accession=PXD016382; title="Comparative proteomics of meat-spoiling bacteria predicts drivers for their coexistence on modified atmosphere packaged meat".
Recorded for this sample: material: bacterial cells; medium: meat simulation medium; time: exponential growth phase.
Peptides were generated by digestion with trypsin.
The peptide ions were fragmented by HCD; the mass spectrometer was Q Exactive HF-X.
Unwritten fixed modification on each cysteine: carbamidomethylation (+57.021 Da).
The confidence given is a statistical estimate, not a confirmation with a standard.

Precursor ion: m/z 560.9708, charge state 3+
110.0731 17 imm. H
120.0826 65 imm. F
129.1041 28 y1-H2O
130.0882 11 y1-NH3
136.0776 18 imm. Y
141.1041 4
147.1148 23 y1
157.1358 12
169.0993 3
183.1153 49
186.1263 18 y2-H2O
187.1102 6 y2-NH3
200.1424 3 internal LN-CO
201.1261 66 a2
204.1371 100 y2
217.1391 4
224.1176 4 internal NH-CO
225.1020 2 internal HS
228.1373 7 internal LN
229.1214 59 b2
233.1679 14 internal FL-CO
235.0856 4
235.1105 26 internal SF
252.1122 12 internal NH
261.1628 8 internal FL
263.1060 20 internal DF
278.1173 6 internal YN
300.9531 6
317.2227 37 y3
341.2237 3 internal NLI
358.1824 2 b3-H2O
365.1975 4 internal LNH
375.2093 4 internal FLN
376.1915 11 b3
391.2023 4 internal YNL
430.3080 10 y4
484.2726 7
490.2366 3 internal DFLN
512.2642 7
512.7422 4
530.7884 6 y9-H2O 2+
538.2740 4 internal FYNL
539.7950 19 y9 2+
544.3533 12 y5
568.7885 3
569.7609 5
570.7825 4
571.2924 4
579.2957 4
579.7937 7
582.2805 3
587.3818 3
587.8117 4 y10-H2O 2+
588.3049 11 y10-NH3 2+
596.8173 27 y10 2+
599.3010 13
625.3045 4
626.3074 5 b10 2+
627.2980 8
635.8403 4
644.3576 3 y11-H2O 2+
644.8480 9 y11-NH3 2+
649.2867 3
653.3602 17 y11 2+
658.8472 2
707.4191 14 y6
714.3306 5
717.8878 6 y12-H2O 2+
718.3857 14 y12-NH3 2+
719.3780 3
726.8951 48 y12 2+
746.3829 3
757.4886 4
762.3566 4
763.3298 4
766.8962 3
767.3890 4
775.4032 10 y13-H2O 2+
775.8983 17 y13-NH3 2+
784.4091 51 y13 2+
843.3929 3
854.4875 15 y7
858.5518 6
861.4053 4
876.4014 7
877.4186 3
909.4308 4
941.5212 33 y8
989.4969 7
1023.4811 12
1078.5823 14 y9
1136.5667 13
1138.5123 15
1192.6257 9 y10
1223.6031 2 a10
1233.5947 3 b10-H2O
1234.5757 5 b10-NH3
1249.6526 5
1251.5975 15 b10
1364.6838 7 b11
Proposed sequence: LDFLNHSFYNLIGK
Chance of being right: 0.99
Error: +13.9 ppm | Intensity explained: 78% | Protein match: Glucose-6-phosphate isomerase (pgi, A0A2R8A240) | Residues: 92-105 | Measured neutral mass: 1679.891 Da | Peptide ends: one end was not made by the enzyme